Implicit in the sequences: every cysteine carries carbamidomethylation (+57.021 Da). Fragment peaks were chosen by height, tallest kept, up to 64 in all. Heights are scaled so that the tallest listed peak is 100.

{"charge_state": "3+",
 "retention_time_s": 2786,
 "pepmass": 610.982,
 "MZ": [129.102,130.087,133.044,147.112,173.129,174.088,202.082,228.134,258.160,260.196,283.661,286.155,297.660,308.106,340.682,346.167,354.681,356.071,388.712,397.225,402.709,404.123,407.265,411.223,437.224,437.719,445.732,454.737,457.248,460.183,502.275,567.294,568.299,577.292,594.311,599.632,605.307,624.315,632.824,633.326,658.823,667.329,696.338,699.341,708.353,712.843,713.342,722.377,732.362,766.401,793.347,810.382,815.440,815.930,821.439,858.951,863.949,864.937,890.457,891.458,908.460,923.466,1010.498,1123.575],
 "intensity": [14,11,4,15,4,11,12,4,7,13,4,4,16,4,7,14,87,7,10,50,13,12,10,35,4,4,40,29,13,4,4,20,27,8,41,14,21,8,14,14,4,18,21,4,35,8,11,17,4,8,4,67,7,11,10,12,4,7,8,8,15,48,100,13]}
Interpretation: NSVRHNLSLNECFIK
Match probability: 99%
Monoisotopic mass: 1829.9207 Da
Intensity explained: 82%
Neutral mass: 1829.924 Da
Residues the ladder does not order: V3-R4
Interpreted peaks:
* 1010.50 = y8
* 354.68 = b6(2+)
* 810.38 = y6
* 923.47 = y7
* 594.31 = b5
* 445.73 = b8-18(2+)
* 708.35 = b6
* 411.22 = b7(2+)
* 454.74 = b8(2+)
* 568.30 = b10(2+)
* 605.31 = precursor-17(3+)
* 696.34 = y5
* 567.29 = y4
* 297.66 = b5(2+)
* 147.11 = y1
* 908.46 = b8
* 633.33 = b11(2+)+i
* 632.82 = b11(2+)
* 129.10 = y1-18
* 346.17 = b6-17(2+)
* 260.20 = y2
* 1123.58 = y9
* 457.25 = b4
* 402.71 = b7-17(2+)
* 858.95 = y14(2+)
* 404.12 = NEC internal
* 202.08 = b2
* 713.34 = b12(2+)+i
* 174.09 = a2
* 130.09 = y1-17
* 821.44 = b7
* 407.27 = y3
* 891.46 = b8-18+i
* 890.46 = b8-18
* 624.32 = b11-17(2+)
* 712.84 = b12(2+)
* 577.29 = b5-17
* 815.44 = y13(2+)
* 502.28 = b9-18(2+)
* 228.13 = NL internal
* 308.11 = CF internal
* 133.04 = immonium C(cam)
* 793.35 = y6-17

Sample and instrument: The analysed material came from Homo sapiens. Protease used: trypsin. Fragmentation method: HCD.